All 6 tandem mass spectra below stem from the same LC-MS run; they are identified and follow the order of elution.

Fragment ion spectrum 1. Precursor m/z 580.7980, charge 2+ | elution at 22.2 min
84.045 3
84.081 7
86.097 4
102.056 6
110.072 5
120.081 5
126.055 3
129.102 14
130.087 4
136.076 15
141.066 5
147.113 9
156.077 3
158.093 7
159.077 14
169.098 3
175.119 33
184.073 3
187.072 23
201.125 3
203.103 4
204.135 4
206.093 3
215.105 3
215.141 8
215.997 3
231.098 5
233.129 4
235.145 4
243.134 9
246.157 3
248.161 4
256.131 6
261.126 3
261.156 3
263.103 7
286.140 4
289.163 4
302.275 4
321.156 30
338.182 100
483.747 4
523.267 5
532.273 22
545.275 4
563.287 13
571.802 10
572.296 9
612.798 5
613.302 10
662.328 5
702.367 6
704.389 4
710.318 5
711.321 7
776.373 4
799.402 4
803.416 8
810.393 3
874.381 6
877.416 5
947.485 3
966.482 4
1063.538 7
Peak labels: y1-H2O = 129.102, precursor-H2O++ = 571.802, precursor-NH3++ = 572.296, y1 = 147.113, K-NH3 immonium = 84.081, y1-NH3 = 130.087, L/I immonium = 86.097, y6 = 704.389, b7 = 799.402, Q-NH3 immonium = 84.045, y8 = 947.485, y2 = 261.156
Sequence: VNDQLQTTNK - 90%
Monoisotopic mass: 1159.5833 Da; Error: -1.6 ppm; Intensity explained: 14%

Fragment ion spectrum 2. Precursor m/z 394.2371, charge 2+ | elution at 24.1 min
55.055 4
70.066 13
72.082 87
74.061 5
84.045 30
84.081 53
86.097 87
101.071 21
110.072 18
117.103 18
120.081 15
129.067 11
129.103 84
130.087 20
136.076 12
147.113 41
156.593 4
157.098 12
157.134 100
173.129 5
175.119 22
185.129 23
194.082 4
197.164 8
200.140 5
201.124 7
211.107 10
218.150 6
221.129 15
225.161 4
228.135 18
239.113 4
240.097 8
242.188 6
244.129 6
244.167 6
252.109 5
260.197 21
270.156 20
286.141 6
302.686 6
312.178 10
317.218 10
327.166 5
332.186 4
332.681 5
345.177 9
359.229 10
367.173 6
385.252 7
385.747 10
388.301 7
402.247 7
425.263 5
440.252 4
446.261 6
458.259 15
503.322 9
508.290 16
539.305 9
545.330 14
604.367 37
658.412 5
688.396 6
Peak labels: V immonium = 72.082, a2 = 129.103, K-NH3 immonium = 84.081, y1 = 147.113, y1-NH3 = 130.087, GVA internal = 228.135, b2 = 157.098, y3 = 317.218, y8 = 688.396, y5++ = 244.167, b3 = 244.129
Sequence: VGSGVAAVK - 95%
Monoisotopic mass: 786.4600 Da; Error: -0.4 ppm; Intensity explained: 32%

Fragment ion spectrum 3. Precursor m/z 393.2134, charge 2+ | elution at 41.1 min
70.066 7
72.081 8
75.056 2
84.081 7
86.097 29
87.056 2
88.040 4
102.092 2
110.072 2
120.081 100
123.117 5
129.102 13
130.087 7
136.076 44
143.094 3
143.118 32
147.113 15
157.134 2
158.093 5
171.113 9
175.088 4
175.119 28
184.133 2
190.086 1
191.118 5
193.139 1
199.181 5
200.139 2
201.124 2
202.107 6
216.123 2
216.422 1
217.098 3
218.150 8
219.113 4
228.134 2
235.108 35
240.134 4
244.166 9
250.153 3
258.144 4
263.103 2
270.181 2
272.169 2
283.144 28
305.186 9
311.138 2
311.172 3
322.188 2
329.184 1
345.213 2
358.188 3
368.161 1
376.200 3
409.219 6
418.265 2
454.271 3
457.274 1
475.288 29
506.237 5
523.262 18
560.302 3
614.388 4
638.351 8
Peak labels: F immonium = 120.081, Y immonium = 136.076, GL-CO internal = 143.118, y5 = 475.288, L/I immonium = 86.097, a2 = 283.144, y1 = 147.113, y1-H2O = 129.102, GL internal = 171.113, y6 = 638.351, y2 = 218.150, K-NH3 immonium = 84.081, y1-NH3 = 130.087, GLS-H2O internal = 240.134, GLS internal = 258.144, y2-NH3 = 201.124, y4 = 418.265, b2 = 311.138, y2-H2O = 200.139, GLSA internal = 329.184, b3 = 368.161, y5-H2O = 457.274
Sequence: FYGLSAK - 99%
Monoisotopic mass: 784.4119 Da; Error: +0.4 ppm; Intensity explained: 61%

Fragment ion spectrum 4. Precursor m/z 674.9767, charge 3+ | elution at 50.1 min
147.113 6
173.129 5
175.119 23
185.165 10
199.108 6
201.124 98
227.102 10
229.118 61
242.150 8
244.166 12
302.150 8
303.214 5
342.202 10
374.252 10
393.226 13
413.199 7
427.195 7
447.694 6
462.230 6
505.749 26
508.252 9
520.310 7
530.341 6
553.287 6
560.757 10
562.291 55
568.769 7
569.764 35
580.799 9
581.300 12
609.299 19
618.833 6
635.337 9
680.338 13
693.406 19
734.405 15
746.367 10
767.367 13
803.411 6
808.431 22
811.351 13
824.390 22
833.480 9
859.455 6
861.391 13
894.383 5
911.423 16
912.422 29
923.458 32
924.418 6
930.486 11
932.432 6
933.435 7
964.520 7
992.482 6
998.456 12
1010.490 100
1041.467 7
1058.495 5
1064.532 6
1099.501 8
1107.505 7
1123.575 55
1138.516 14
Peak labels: y1 = 175.119, y8 = 824.390, y5 = 609.299, y9 = 911.423, y7 = 767.367, y6 = 680.338, y3 = 393.226, y10 = 998.456, y4 = 508.252, y11 = 1099.501, b7++ = 427.195, b8 = 924.418
Sequence: IPDEHNFATSSGSATDAFR - 98%
Monoisotopic mass: 2021.9079 Da; Error: +0.2 ppm; Intensity explained: 16%

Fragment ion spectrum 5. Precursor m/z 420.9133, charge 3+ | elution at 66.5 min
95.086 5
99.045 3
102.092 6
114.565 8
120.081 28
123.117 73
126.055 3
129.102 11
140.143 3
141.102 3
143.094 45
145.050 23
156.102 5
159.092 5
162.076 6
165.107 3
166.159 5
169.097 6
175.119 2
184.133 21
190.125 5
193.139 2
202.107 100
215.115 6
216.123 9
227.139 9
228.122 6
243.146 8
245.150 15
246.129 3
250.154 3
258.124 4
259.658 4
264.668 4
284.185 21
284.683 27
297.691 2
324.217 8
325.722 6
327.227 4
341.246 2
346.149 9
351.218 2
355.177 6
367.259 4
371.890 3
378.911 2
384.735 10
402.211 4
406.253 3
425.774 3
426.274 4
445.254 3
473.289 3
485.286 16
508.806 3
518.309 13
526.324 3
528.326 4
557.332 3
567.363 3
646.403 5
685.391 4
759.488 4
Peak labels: F immonium = 120.081, y4 = 518.309, W immonium = 159.092, y5 = 646.403, y4++ = 259.658, y6 = 759.488, y8++ = 508.806, y7++ = 473.289, y9++ = 557.332, y9+++ = 371.890, y1 = 175.119
Sequence: FPAWIKPVFR - 90%
Monoisotopic mass: 1259.7179 Da; Error: +0.1 ppm; Intensity explained: 12%

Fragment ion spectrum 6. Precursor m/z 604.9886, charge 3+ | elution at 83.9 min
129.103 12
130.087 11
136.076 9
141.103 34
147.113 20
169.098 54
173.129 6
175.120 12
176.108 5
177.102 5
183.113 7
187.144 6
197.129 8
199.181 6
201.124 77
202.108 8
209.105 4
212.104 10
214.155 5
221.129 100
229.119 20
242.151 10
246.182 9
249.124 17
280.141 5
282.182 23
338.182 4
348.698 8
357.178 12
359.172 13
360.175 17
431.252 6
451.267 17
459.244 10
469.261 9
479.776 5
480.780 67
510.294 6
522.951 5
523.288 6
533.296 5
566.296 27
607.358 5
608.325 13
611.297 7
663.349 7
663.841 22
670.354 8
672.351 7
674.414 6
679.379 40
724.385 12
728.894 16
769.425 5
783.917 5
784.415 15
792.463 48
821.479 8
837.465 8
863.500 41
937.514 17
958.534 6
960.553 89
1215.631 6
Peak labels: a2 = 201.124, y12-NH3++ = 663.841, y1 = 147.113, b2 = 229.119, y13++ = 728.894, y14-NH3++ = 784.415, y11++ = 608.325, b3 = 357.178, y1-H2O = 129.103, y1-NH3 = 130.087, y2 = 246.182, y7 = 821.479, y12++ = 672.351, b11-NH3++ = 611.297, y12-H2O++ = 663.349, y11 = 1215.631, y8 = 958.534, y6 = 674.414, y8++ = 479.776, y14-H2O++ = 783.917
Sequence: DLQLQGAEHFVSELVK - 99%
Monoisotopic mass: 1811.9418 Da; Error: +1.2 ppm; Intensity explained: 26%
Looks chimeric with: TFPALLDLYR, charge 2, m/z 604.84; its peaks: y1 = 175.120, b2 = 249.124, y2 = 338.182, y3 = 451.267, y4 = 566.296, y5 = 679.379, y6 = 792.463, y7 = 863.500, y8 = 960.553

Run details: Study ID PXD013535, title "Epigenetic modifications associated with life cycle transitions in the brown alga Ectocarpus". The sample was obtained from Ectocarpus siliculosus. Sample details: strain: Ec32; material: histones from isolated nuclei; extract: acid-extracted histones, SDS-PAGE gel band, protease digest. For digestion, trypsin was used. For these measurements the instrument was Q Exactive HF-X and fragmentation was done by HCD.